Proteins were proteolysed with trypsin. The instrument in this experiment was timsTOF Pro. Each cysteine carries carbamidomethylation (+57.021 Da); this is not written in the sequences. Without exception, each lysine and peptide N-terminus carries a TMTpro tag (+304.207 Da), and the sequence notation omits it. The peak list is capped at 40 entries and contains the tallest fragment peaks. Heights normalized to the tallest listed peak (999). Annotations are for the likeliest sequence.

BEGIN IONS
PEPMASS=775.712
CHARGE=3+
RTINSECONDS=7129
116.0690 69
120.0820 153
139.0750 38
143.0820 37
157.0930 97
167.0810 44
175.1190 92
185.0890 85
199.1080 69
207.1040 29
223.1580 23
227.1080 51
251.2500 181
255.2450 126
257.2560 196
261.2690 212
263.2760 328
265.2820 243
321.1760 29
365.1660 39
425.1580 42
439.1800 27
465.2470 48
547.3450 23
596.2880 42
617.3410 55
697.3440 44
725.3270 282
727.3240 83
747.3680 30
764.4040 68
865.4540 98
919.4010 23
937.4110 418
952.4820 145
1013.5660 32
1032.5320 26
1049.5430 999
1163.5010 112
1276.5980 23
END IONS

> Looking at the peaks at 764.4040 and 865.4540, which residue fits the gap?
Difference 101.0500, in line with threonine (T) (residue mass 101.0477).

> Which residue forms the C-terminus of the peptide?
Arginine, written R.

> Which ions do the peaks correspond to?
y1 = 175.1190, y5 = 617.3410, y6 = 764.4040, y7 = 865.4540, y8 = 952.4820, y9 = 1049.5430, b1 = 465.2470, b2 = 596.2880, b3 = 725.3270, b5 = 937.4110, b7 = 1163.5010, b8 = 1276.5980, y6-NH3 = 747.3680, b5-H2O = 919.4010, a3 = 697.3440, internal EPDP = 439.1800, imm F = 120.0820

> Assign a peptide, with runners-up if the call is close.
- CMEPDPEIPSTFNSLQR (confidence 99%)

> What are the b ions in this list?
b1, b2, b3, b5, b7 and b8.